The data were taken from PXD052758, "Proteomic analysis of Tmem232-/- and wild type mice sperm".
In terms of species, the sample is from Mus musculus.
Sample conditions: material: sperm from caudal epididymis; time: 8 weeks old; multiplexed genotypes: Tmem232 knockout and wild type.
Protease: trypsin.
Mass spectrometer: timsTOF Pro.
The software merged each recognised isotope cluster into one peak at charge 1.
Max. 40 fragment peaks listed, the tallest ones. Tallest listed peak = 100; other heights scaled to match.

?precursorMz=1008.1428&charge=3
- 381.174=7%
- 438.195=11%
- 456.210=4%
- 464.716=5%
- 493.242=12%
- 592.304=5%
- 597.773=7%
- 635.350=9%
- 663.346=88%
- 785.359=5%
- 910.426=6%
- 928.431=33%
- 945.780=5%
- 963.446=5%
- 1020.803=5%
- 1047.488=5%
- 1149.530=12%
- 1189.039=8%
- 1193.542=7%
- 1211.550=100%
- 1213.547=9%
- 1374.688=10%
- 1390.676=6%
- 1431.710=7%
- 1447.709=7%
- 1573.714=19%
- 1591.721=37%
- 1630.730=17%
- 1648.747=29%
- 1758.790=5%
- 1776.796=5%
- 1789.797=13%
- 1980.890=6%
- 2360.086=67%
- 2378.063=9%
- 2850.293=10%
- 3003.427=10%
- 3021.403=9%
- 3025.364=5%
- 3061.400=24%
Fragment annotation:
y10+: 928.431
y10++: 464.716
y13+: 1211.550
y17+: 1591.721
y18+: 1648.747
y19+: 1776.796
y21+: 1980.890
y25+: 2360.086
b7+: 592.304
b8+: 663.346
b15+: 1374.688
b16+: 1431.710
y10-H2O+: 910.426
y10-NH3++: 456.210
y13-H2O+: 1193.542
y13-NH3++: 597.773
y17-H2O+: 1573.714
y18-H2O+: 1630.730
y19-H2O+: 1758.790
a8+: 635.350
int(P(ox)GPPGA): 493.242
Suggested sequence: GLP(ox)GPPGAPGPQGFQGPPGEPGEP(ox)GGSGPMGPR
Chance of being right: 15%
Runners-up: GLPGPP(ox)GAPGPQGFQGPPGEPGEP(ox)GGSGPMGPR 15%